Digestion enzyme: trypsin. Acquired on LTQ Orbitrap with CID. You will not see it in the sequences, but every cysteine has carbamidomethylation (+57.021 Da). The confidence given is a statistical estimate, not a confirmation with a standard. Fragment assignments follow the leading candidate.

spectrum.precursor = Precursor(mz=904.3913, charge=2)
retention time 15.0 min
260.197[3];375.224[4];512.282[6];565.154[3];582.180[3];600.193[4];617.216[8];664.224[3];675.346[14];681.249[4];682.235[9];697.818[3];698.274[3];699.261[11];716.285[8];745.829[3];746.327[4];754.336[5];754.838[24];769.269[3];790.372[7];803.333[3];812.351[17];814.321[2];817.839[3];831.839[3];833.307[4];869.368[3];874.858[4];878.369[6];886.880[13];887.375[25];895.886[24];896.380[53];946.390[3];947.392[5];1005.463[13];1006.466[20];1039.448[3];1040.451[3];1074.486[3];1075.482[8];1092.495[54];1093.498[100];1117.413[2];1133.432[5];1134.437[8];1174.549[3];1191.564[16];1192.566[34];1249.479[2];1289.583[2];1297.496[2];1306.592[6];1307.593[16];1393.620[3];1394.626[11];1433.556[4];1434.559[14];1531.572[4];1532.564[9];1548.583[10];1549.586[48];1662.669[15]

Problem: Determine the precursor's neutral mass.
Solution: In daltons, 1806.768, from (m/z − 1.00728) × 2.

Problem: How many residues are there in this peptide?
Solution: 16 amino acid residues.

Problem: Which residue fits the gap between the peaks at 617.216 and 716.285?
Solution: The residue matching the gap of 99.069 is valine (V), residue mass 99.068.

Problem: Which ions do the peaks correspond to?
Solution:
260.197,y(2)
375.224,y(3)
512.282,y(4)
600.193,b(6)-NH3
617.216,b(6)
675.346,y(5)
698.274,b(7)-H2O
699.261,b(7)-NH3
716.285,b(7)
745.829,y(13)-NH3++
746.327,y(13)-NH3++ M+1
754.336,y(13)++
790.372,y(6)
803.333,y(14)-NH3++
1005.463,y(8)
1074.486,y(9)-H2O
1092.495,y(9)
1133.432,b(11)
1191.564,y(10)
1306.592,y(11)
1393.620,y(12)
1433.556,b(13)
1548.583,b(14)

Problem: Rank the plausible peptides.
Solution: ANDNSDVSTNDYHDIK
Match probability: 99%

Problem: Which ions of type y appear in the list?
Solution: y2, y3, y4, y5, y6, y8, y9, y10, y11, y12 and y13.

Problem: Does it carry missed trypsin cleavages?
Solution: None.

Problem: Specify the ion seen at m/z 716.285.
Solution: The identity of the m/z 716.285 peak is b(7): the first 7 residues (ANDNSDV), charge 1+.